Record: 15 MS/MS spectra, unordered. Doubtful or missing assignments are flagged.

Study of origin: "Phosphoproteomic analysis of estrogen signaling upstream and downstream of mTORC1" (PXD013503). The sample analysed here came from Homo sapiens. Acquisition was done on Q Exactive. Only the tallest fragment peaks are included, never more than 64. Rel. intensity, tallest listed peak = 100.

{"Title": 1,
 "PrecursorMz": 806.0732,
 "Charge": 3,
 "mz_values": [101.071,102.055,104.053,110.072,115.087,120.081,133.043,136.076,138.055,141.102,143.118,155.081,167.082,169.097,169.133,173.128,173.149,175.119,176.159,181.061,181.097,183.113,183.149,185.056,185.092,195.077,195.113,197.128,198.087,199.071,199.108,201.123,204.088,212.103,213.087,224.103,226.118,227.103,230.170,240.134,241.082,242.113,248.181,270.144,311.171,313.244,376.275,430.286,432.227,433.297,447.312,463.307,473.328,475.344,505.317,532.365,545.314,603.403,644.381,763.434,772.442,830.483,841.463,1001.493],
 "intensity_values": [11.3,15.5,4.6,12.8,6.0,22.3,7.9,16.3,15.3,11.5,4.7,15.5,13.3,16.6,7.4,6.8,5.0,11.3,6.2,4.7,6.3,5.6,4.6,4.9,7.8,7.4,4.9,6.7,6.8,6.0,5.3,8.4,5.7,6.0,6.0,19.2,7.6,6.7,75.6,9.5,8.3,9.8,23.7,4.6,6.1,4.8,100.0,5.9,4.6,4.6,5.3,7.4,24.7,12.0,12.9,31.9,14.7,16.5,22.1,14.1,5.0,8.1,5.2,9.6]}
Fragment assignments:
376.275 y1 +K[TMT6plex]
475.344 y2 +V
532.365 y3 +G
603.403 y4 +A
763.434 y5 +C[Carbamidomethyl]
432.227 b2 +[TMT6plex]-DS
545.314 b3 +L
644.381 b4 +V
772.442 b5 +Q
841.463 b6-H3PO4
1001.493 b7-H3PO4
224.103 internal PGS-H2O
242.113 internal PGS
101.071 immonium Q
133.043 immonium C(cam)
230.170 intact tag
Top hit: [TMT6plex]-DSLVQS[Phospho]C[Carbamidomethyl]PGSLSLC[Carbamidomethyl]AGVK[TMT6plex]
Confidence in the match: 60%
Also possible: [TMT6plex]-DSLVQSC[Carbamidomethyl]PGS[Phospho]LSLC[Carbamidomethyl]AGVK[TMT6plex] (confidence 20%); [TMT6plex]-DSLVQSC[Carbamidomethyl]PGSLS[Phospho]LC[Carbamidomethyl]AGVK[TMT6plex] (confidence 15%)
Too few site-determining ions to place the modification firmly.
From protein: Serine/arginine repetitive matrix protein 2 (SRRM2, Q9UQ35)

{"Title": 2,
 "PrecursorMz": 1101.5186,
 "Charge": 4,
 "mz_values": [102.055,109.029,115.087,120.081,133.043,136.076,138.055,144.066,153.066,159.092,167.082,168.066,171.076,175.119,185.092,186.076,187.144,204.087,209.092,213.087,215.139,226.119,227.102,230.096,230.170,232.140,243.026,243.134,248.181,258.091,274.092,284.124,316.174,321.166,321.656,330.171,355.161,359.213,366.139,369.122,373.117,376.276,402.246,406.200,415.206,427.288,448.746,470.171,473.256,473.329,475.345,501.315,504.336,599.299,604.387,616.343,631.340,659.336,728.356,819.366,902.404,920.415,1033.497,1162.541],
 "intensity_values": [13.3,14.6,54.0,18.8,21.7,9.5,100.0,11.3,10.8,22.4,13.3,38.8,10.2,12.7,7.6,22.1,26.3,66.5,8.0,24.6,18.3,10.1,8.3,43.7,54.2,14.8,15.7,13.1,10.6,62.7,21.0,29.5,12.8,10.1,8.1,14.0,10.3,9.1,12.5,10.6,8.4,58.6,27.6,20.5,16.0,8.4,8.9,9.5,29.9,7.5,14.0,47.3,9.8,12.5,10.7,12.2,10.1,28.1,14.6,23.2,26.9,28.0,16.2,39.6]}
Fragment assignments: no assignments
Top hit: none found

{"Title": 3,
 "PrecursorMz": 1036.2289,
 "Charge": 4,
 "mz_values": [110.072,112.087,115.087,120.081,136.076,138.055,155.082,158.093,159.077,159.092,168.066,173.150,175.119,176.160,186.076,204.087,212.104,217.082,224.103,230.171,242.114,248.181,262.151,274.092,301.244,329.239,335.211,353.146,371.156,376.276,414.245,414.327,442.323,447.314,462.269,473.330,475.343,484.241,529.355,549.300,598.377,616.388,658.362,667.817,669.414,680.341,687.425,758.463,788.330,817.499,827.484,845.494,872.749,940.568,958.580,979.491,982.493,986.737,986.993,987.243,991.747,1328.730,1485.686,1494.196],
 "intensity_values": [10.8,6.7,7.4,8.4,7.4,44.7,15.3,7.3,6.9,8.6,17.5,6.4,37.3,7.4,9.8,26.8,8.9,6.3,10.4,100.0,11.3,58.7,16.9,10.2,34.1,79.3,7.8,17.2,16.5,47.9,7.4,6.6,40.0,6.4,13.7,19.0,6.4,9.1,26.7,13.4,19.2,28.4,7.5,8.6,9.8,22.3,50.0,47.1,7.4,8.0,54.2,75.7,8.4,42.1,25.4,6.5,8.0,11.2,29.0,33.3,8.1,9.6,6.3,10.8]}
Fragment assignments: no assignments
Top hit: no confident match

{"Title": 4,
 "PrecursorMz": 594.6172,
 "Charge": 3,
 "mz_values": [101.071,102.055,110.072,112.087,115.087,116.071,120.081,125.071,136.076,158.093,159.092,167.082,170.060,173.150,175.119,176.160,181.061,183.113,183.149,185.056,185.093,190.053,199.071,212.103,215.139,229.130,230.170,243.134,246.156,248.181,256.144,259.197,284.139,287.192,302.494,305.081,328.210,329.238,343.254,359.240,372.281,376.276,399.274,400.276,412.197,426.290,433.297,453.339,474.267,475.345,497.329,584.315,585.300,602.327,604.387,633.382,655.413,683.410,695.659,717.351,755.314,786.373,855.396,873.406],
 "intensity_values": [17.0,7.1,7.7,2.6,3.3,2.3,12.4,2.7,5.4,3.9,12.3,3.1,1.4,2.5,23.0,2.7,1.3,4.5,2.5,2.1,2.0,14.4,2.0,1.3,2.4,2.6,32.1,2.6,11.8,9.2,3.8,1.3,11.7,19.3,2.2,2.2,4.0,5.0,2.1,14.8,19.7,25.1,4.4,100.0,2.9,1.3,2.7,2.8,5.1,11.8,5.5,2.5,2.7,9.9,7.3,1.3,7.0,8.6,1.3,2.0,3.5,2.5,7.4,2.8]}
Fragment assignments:
175.119 y1 +R
246.156 y2 +A
359.240 y3 +I
474.267 y4 +D
602.327 y5 +Q
717.351 y6 +D
287.192 b1 +[TMT6plex]-G
400.276 b2 +L
497.329 b3 +P
683.410 b4 +W
158.093 y1-NH3
229.130 y2-NH3
584.315 y5-H2O
585.300 y5-NH3
786.373 y7-H3PO4
873.406 y8-H3PO4
259.197 a1
372.281 a2
655.413 a4
256.144 internal PW-CO
284.139 internal PW
412.197 internal PWQ
101.071 immonium Q
112.087 immonium R-NH3
159.092 immonium W
230.170 intact tag
Top hit: [TMT6plex]-GLPWQSS[Phospho]DQDIAR
Confidence in the match: 60%
Also possible: [TMT6plex]-GLPWQS[Phospho]SDQDIAR (confidence 35%)
Too few site-determining ions to place the modification firmly.
From protein: Epithelial splicing regulatory protein 1 (ESRP1, Q6NXG1)

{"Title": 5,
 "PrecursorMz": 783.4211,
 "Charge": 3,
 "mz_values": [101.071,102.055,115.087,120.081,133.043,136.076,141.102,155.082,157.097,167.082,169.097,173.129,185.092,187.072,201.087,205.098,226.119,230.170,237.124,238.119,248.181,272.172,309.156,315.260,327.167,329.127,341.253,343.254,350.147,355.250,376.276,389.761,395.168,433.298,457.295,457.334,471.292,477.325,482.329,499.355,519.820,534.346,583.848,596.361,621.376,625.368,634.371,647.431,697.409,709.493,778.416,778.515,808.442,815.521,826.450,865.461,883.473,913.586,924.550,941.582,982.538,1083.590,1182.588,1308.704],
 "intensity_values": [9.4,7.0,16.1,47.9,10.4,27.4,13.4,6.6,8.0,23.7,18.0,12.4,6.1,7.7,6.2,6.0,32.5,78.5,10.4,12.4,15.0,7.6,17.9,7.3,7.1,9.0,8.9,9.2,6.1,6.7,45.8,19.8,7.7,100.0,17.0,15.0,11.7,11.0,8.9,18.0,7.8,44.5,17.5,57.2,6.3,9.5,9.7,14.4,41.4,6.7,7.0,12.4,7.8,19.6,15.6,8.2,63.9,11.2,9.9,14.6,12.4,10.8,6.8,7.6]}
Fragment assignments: no assignments
Top hit: no reliable match

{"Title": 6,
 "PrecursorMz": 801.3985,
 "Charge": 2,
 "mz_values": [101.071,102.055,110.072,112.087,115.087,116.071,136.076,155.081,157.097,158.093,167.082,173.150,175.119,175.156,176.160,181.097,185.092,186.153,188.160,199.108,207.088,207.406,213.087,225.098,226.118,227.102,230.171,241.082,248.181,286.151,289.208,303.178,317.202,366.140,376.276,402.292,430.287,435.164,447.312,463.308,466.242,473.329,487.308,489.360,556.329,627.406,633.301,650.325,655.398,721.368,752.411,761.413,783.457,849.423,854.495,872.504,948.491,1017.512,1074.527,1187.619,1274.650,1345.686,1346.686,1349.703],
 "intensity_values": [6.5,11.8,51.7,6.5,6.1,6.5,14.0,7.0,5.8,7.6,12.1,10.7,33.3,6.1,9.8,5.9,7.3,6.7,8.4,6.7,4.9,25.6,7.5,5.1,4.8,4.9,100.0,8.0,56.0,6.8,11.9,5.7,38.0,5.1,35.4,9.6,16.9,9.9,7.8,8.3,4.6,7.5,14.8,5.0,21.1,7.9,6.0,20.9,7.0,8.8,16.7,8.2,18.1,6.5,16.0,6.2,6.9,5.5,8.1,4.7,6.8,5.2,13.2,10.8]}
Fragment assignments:
175.119 y1 +R
303.178 y3 +GA
466.242 y4 +Y
650.325 y6 +PS
721.368 y7 +A
849.423 y8 +Q
948.491 y9 +V
317.202 b1 +[TMT6plex]-S
430.287 b2 +L
487.308 b3 +G
158.093 y1-NH3
286.151 y3-NH3
633.301 y6-NH3
1017.512 y10-H3PO4
1074.527 y11-H3PO4
1187.619 y12-H3PO4
556.329 b4-H3PO4
655.398 b5-H3PO4
783.457 b6-H3PO4
854.495 b7-H3PO4
289.208 a1
402.292 a2
752.411 precursor-H3PO4++
101.071 immonium Q
112.087 immonium R-NH3
136.076 immonium Y
230.171 intact tag
Top hit: [TMT6plex]-SLGS[Phospho]VQAPSYGAR
Confidence in the match: 99%
Also possible: none in contention
Theoretical neutral mass: 1600.7813 Da
Precursor mass error: +0.7 ppm
Intensity explained: 50%
From protein: Keratin, type I cytoskeletal 18 (KRT18, P05783)

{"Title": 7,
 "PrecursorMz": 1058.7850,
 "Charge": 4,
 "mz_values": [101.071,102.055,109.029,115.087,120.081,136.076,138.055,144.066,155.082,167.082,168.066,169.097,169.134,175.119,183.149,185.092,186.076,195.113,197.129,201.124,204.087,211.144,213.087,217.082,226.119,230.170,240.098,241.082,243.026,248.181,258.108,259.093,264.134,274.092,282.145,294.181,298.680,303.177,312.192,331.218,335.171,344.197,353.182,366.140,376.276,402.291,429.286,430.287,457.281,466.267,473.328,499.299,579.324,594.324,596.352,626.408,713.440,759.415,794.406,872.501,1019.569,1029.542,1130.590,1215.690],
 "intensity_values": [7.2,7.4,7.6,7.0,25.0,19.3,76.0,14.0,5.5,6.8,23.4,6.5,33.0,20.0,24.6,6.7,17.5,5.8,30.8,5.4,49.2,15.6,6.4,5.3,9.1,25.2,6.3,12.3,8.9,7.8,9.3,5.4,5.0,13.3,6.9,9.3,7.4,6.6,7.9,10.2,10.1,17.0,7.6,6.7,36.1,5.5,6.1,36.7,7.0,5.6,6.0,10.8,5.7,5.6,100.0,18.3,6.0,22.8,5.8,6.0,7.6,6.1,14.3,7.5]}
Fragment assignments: no assignments
Top hit: no reliable match

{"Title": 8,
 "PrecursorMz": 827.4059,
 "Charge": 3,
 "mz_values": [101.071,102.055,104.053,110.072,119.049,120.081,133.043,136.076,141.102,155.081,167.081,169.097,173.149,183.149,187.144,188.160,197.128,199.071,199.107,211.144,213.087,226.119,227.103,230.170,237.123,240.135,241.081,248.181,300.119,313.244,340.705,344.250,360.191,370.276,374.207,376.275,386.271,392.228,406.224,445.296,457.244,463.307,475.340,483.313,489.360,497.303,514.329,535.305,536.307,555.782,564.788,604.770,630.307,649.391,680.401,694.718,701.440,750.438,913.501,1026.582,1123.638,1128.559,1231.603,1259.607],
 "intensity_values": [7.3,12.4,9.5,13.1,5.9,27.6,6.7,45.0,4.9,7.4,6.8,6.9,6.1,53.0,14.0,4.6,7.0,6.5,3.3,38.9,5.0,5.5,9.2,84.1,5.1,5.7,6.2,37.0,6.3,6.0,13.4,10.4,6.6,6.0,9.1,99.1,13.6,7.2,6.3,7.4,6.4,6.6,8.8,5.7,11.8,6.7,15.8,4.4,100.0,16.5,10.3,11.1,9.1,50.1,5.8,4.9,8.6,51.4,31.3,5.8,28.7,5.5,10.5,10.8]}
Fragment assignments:
376.275 y1 +K[TMT6plex]
536.307 y2 +C[Carbamidomethyl]
649.391 y3 +L
750.438 y4 +T
913.501 y5 +Y
1026.582 y6 +L
1123.638 y7 +P
386.271 b1 +[TMT6plex]-R
514.329 b2 +Q
497.303 b2-NH3
680.401 b4-H3PO4
340.705 b4-H3PO4++
406.224 b5-H3PO4++
1128.559 b8-H3PO4
564.788 b8-H3PO4++
604.770 b8-H2O++
1259.607 b9-H3PO4
630.307 b9-H3PO4++
183.149 internal PL-CO
211.144 internal PL
226.119 internal QP
374.207 internal PLY
101.071 immonium Q
102.055 immonium E
104.053 immonium M
133.043 immonium C(cam)
136.076 immonium Y
230.170 intact tag
Top hit: [TMT6plex]-RQPS[Phospho]MSETMPLYTLC[Carbamidomethyl]K[TMT6plex]
Confidence in the match: 98%
Also possible: none in contention
Theoretical neutral mass: 2479.2080 Da
Precursor mass error: -4.9 ppm
Intensity explained: 70%
From protein: RNA polymerase II subunit A C-terminal domain phosphatase (CTDP1, Q9Y5B0)

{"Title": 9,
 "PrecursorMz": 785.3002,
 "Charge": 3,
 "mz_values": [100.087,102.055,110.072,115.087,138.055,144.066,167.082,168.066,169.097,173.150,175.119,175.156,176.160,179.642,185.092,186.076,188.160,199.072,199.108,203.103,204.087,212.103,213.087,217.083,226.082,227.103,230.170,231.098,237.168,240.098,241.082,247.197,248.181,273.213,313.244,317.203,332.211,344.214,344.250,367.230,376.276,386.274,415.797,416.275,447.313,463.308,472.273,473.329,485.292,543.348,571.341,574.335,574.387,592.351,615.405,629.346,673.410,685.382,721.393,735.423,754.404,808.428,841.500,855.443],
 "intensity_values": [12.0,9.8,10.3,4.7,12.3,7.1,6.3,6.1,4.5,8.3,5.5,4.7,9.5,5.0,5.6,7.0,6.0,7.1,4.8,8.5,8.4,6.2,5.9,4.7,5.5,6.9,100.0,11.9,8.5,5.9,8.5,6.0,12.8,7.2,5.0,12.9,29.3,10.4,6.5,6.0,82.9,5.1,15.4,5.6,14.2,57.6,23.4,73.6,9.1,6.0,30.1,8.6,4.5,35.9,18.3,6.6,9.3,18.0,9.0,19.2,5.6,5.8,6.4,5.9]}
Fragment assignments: no assignments
Top hit: no reliable match

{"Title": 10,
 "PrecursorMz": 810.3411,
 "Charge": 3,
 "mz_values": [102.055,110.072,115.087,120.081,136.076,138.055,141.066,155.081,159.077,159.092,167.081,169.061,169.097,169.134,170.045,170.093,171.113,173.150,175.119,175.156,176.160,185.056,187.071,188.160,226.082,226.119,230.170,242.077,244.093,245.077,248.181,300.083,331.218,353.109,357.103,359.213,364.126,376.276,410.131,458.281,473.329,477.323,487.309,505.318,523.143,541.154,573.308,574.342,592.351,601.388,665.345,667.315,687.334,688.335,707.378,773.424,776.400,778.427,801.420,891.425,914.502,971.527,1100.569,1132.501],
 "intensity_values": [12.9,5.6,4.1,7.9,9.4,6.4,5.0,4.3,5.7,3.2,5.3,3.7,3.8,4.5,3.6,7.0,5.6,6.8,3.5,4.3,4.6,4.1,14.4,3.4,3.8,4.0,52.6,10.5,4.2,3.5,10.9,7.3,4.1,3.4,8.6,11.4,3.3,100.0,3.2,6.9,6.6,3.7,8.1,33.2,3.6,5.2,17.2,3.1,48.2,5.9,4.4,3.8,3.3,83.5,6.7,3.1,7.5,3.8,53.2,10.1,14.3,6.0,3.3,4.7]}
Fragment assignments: no assignments
Top hit: none found

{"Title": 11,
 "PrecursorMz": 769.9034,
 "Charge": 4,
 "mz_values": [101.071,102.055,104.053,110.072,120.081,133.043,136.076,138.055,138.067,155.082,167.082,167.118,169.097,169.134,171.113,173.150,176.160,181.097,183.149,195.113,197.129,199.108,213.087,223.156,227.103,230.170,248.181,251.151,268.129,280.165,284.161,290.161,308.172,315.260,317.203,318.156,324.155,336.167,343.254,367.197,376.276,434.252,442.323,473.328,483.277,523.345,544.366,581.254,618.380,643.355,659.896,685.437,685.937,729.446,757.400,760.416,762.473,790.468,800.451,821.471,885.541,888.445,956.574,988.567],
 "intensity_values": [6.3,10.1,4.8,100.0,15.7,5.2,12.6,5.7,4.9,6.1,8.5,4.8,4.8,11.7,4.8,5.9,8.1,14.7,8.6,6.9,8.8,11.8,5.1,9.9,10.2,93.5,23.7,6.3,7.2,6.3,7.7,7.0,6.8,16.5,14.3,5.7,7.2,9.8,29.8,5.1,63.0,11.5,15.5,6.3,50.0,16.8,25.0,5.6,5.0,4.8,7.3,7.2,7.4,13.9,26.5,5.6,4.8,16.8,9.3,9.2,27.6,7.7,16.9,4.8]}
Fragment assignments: no assignments
Top hit: none found

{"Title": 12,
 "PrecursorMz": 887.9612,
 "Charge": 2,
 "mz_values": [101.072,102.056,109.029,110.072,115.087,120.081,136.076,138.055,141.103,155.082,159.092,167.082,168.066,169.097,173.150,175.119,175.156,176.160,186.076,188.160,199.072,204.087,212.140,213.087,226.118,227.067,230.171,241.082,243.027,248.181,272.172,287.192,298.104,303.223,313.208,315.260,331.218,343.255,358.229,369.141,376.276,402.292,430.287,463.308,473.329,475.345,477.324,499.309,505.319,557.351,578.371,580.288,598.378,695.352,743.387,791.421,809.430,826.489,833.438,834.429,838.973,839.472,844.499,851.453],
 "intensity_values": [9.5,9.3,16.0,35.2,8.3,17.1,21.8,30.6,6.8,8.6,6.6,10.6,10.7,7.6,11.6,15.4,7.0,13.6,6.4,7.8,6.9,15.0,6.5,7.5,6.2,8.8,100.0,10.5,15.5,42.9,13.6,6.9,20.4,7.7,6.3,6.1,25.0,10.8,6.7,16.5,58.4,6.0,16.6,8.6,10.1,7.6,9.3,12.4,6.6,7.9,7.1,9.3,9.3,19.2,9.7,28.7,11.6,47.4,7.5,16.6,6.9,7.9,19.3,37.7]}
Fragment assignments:
175.119 y1 +R
272.172 y2 +P
851.453 y6
331.218 b1 +[TMT6plex]-T
430.287 b2 +V
809.430 b5 +S[Phospho]VL
834.429 y6-NH3
499.309 b3-H3PO4
598.378 b4-H3PO4
791.421 b5-H2O
826.489 b6-H3PO4
303.223 a1
402.292 a2
838.973 precursor-H3PO4++
580.288 internal PYYR
136.076 immonium Y
230.171 intact tag
839.472 precursor-H3PO4++ M+1
Top hit: [TMT6plex]-TVS[Phospho]VLDPYYRPR
Confidence in the match: 98%
Also possible: none in contention
Theoretical neutral mass: 1773.9018 Da
Precursor mass error: +3.4 ppm
Intensity explained: 40%
From protein: Dual specificity testis-specific protein kinase 2 (TESK2, Q96S53)

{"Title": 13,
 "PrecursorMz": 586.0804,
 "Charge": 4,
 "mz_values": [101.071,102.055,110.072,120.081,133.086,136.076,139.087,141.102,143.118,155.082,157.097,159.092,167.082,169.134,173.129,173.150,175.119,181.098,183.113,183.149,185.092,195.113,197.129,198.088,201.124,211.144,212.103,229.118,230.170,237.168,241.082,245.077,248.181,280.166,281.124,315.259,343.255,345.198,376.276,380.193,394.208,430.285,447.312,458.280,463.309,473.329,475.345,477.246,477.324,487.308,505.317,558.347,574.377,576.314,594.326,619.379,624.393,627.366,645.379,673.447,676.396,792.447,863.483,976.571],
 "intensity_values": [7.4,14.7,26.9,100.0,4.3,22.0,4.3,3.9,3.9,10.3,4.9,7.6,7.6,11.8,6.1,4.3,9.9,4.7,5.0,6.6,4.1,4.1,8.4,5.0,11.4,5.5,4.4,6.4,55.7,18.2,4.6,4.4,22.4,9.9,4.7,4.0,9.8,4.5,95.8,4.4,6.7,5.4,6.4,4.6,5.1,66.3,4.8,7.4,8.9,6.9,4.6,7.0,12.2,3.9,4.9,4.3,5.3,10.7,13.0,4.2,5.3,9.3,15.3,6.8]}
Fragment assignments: no assignments
Top hit: no reliable match

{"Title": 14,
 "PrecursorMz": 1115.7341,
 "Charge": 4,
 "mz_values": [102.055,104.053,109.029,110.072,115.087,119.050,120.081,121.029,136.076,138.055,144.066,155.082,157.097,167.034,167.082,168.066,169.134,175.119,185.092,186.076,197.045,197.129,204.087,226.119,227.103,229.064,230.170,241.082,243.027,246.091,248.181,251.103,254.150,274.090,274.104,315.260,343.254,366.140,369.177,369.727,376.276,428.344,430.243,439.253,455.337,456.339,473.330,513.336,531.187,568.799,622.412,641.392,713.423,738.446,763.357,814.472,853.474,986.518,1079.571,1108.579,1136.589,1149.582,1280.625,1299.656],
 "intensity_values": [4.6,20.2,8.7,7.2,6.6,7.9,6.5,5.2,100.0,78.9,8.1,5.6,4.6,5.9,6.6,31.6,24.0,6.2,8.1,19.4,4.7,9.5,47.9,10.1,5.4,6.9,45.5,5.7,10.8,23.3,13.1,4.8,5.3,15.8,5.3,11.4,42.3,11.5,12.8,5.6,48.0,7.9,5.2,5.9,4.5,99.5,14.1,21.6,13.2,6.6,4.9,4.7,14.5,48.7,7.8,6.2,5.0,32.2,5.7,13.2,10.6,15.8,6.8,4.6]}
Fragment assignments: no assignments
Top hit: none found

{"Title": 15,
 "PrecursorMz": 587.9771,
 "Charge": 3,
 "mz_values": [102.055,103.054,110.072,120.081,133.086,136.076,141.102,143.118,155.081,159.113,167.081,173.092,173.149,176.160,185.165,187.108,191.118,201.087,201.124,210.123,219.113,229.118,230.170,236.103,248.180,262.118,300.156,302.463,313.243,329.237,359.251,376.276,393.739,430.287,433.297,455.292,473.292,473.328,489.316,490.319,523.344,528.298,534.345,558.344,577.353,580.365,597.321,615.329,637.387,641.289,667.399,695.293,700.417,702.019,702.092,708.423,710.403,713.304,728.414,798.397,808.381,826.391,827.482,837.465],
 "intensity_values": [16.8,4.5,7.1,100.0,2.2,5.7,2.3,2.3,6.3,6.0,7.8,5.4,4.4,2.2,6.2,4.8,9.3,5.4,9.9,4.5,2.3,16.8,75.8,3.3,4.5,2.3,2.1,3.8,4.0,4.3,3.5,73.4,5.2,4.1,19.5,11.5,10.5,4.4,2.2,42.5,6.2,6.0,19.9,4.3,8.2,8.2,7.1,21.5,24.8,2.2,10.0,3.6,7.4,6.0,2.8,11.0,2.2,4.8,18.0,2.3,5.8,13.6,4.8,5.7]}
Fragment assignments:
376.276 y1 +K[TMT6plex]
490.319 y2 +N
637.387 y3 +F
708.423 y4 +A
837.465 y5 +E
713.304 b4
826.391 b5 +L
359.251 y1-NH3
473.292 y2-NH3
528.298 b3-H3PO4
615.329 b4-H3PO4
695.293 b4-H2O
728.414 b5-H3PO4
808.381 b5-H2O
827.482 b6-H3PO4
798.397 a5
173.092 internal EA-CO
191.118 internal AF-CO
201.087 internal EA
201.124 internal SL
219.113 internal AF
229.118 internal VE
262.118 internal FN
300.156 internal VEA
102.055 immonium E
120.081 immonium F
230.170 intact tag
Top hit: [TMT6plex]-TQS[Phospho]SLVEAFNK[TMT6plex]
Confidence in the match: 65%
Also possible: [TMT6plex]-T[Phospho]QSSLVEAFNK[TMT6plex] (confidence 25%); [TMT6plex]-TQSS[Phospho]LVEAFNK[TMT6plex] (confidence 5%)
Too few site-determining ions to place the modification firmly.
From protein: Zinc finger protein 687 (ZNF687, Q8N1G0)